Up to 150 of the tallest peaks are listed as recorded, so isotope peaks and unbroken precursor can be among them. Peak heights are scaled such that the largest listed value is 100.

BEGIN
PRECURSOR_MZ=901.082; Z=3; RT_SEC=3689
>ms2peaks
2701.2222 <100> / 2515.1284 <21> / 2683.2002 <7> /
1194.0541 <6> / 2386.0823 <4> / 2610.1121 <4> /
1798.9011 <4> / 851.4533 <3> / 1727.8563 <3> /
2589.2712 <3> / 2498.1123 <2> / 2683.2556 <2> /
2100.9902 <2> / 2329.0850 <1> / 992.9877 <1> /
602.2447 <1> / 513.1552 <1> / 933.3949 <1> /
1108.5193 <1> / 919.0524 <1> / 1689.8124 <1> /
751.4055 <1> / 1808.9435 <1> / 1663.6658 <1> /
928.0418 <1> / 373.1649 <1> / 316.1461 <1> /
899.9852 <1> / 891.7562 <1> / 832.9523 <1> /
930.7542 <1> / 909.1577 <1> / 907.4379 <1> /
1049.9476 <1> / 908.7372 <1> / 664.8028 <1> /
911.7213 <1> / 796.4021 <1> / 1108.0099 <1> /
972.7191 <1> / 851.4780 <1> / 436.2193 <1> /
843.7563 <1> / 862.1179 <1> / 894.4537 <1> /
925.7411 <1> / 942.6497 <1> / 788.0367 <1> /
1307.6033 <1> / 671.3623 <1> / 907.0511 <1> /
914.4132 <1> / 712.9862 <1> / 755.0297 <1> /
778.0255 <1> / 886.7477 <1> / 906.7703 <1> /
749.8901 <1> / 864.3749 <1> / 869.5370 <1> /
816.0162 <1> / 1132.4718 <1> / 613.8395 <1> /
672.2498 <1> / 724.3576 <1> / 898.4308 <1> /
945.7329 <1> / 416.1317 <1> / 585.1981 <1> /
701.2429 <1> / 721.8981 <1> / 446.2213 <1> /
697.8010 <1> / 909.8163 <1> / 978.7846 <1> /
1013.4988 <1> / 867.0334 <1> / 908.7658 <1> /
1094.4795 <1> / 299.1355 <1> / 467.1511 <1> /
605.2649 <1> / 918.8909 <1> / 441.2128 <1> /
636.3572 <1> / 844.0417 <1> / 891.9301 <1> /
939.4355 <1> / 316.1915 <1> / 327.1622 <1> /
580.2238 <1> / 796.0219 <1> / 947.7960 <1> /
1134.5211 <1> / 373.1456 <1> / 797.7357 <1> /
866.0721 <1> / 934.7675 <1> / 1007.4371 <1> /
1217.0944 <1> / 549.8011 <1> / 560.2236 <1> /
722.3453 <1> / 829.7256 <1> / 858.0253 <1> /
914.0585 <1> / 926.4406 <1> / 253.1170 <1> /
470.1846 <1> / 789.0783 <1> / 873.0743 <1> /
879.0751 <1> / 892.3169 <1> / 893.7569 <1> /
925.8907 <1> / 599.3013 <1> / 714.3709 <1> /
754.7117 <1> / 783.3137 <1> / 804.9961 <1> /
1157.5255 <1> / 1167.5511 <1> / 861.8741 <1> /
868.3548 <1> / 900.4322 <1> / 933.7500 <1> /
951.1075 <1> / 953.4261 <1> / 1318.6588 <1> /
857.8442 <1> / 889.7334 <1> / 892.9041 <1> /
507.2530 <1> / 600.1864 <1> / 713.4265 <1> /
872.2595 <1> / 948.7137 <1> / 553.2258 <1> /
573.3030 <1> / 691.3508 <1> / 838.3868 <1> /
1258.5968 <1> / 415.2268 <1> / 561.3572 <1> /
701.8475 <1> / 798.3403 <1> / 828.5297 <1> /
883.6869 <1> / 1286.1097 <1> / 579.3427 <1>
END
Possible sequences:
1) SVEGNDDWANDASDKFVTNGAFTLK: 0.90
Molecular formula: C117H173N31O43 | Explained intensity: 63% | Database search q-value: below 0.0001 | Precursor neutral mass: 2700.224 Da
Assignments:
- 316.1461: b3
- 373.1649: b4
- 470.1846: b5-NH3
- 579.3427: y5
- 602.2447: b6
- 636.3572: y6
- 714.3709: y13++
- 749.8901: y14++
- 851.4533: y8
- 925.8907: b17++
- 992.9877: y18++
- 1108.0099: y20++
- 1108.5193: y20++ isotope
- 1307.6033: y24++
- 1727.8563: y16
- 1798.9011: y17
- 2329.0850: y21
- 2386.0823: y22
- 2498.1123: y23-NH3
- 2515.1284: y23
- 2701.2222: precursor

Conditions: Digestion enzyme: trypsin.